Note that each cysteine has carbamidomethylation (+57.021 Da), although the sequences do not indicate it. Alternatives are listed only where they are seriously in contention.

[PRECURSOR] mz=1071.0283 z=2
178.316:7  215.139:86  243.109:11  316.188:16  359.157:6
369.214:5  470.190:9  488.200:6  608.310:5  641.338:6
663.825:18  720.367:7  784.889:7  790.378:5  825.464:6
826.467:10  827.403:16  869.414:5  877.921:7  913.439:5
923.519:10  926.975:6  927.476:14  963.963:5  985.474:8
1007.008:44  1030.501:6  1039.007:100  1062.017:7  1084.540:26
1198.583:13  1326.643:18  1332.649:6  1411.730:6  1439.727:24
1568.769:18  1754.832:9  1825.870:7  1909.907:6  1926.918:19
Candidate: NQELRADGTVNQIEGEATPV (very high)
PTMs: none
Calculated monoisotopic mass: 2140.0396 Da
Share of listed intensity explained: 61%
Backbone bonds with an ion: 12 of 19
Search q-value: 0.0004
From protein: Apolipoprotein D (APOD, P05090)
Location: 78-97
Protein's organism: Homo sapiens
Observed mass: 2140.042 Da
Labelled peaks:
y2+	215.139
b2+	243.109
y3+	316.188
int GEAT	359.157
y4-H2O+	369.214
b5+	641.338
b12++	663.825
b13++	720.367
b14++	784.889
b7+	827.403
b16-NH3++	869.414
b16++	877.921
b17++	913.439
b18++	963.963
b9+	985.474
precursor-H2O++	1062.017
b10+	1084.540
b11+	1198.583
b12+	1326.643
a13+	1411.730
b13+	1439.727
b14+	1568.769
b16+	1754.832
b17+	1825.870
b18-NH3+	1909.907
b18+	1926.918

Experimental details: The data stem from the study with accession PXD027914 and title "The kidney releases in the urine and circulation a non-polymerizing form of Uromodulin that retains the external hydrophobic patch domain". The biological source of the sample is Homo sapiens. The sample: method: Orbitrap Fusion Lumos, chymotrypsin digest, EThcD. Digestion protease: chymotrypsin. Fragmentation | HCD.